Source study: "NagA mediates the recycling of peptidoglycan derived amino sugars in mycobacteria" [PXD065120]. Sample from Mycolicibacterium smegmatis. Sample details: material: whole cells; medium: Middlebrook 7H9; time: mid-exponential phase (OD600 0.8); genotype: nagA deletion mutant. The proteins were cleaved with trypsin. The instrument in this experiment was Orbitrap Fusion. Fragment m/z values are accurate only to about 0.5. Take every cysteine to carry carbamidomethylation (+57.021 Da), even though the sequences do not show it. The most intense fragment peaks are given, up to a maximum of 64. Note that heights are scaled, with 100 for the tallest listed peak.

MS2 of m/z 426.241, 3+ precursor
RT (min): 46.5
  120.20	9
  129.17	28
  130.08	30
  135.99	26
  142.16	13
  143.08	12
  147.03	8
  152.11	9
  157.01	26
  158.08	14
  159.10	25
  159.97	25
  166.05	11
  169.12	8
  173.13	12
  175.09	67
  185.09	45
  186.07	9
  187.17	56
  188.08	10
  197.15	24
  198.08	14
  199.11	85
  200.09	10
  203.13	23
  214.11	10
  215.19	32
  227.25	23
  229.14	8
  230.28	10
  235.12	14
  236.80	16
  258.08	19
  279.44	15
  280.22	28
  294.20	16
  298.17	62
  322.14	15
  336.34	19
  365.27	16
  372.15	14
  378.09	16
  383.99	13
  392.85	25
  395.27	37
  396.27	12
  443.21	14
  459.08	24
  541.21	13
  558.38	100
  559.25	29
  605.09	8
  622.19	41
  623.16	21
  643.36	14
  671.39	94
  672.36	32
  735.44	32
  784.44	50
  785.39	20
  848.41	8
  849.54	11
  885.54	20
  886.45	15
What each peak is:
* 135.99 = imm Y
* 157.01 = y1-H2O
* 175.09 = y1
* 199.11 = a2
* 227.25 = b2
* 230.28 = y3²⁺
* 322.14 = y2
* 459.08 = y3
* 622.19 = y4
* 623.16 = y4 M+1
* 735.44 = y5
* 848.41 = y6
Rank 1: ILTTLLYHM[+15.9949]R - 0.99
Mods: oxidation on M9 | Intensity explained: 24% | Cleavages seen: 7 of 9